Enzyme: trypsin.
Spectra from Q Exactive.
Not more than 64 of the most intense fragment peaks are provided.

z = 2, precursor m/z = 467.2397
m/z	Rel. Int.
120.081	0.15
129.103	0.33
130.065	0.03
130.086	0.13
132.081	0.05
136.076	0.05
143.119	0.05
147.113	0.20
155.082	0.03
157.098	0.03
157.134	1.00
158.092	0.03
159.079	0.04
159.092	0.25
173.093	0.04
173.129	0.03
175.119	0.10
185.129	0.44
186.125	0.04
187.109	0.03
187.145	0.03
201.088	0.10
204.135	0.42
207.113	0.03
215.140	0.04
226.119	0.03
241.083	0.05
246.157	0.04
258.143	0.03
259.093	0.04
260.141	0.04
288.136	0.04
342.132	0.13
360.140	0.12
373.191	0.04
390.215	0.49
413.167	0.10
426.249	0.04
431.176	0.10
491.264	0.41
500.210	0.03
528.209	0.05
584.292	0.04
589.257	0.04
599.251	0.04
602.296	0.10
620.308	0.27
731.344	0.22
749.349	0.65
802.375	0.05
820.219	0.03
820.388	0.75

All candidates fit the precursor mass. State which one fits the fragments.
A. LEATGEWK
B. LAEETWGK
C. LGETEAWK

Option B. Counting the matched b and y ions gives 3 for A, 8 for B and 2 for C.

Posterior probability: 99%
Peak identities: y1-H2O at 129.103, y1-NH3 at 130.086, y1 at 147.113, a2 at 157.134, immonium W at 159.092, internal AE-CO at 173.093, b2 at 185.129, y2-H2O at 186.125, y2-NH3 at 187.109, internal AE at 201.088, y2 at 204.135, internal EE-H2O at 241.083, internal EE at 259.093, internal TW-CO at 260.141, internal TW at 288.136, internal EET-H2O at 342.132, internal EET at 360.140, y3-NH3 at 373.191, y3 at 390.215, internal AEET at 431.176, y4 at 491.264, y5-H2O at 602.296, y5 at 620.308, y6-H2O at 731.344, y6 at 749.349, y7-H2O at 802.375, y7 at 820.388